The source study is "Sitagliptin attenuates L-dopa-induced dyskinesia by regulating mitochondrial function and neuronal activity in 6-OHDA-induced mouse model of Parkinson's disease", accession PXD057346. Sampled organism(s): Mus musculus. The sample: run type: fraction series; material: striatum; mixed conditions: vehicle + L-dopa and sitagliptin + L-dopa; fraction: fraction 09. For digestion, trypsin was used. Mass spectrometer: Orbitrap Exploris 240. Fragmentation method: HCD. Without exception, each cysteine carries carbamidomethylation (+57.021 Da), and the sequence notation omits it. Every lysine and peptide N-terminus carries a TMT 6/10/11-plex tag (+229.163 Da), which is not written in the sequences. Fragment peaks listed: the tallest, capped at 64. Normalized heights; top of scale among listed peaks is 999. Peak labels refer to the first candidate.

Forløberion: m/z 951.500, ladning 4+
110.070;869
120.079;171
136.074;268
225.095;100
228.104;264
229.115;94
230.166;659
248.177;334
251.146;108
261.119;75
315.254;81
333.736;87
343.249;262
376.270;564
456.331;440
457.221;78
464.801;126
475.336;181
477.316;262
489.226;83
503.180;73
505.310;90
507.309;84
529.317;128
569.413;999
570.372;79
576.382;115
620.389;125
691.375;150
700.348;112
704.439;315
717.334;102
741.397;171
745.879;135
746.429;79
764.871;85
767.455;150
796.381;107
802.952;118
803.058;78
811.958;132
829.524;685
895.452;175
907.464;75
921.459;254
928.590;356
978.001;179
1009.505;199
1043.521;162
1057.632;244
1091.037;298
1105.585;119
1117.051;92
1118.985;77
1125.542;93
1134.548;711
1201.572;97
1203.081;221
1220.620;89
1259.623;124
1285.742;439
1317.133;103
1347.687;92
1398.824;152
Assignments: 376.270 -> y1 +K, 477.316 -> y2 +T, 576.382 -> y3 +V, 704.439 -> y4 +Q, 1105.585 -> y8, 1220.620 -> y9 +D, 745.879 -> y11++ +NR, 895.452 -> y14++ +GIE, 1009.505 -> y16++ +DL, 1091.037 -> y17++ +Y, 1134.548 -> y18++ +S, 1203.081 -> y19++ +H, 1259.623 -> y20++ +L, 1317.133 -> y21++ +D, 343.249 -> b1 +L, 456.331 -> b2 +I, 569.413 -> b3 +L, 829.524 -> b5 +PY, 928.590 -> b6 +V, 1057.632 -> b7 +E, 1285.742 -> b9 +LD, 1398.824 -> b10 +L, 811.958 -> b12++ +HS, 1125.542 -> y18-H2O++, 802.952 -> b12-H2O++, 315.254 -> a1, 225.095 -> internal-HS, 229.115 -> internal-VE, 251.146 -> internal-LH, 261.119 -> internal-PY, 457.221 -> internal-VELD, 489.226 -> internal-PYVE, 503.180 -> internal-HSYD, 717.334 -> internal-PYVELD, 110.070 -> imm H, 136.074 -> imm Y, 230.166 -> tag ion
Interpretation: LILPYVELDLHSYDLGIENRDATNDQVTK
Reliability: 99%
Modifications: only the fixed ones
Elemental formula: C164[13C]8H274N40[15N]2O54
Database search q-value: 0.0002
Protein match: Isocitrate dehydrogenase [NADP] cytoplasmic (Idh1, O88844)
Protein positions: 30-58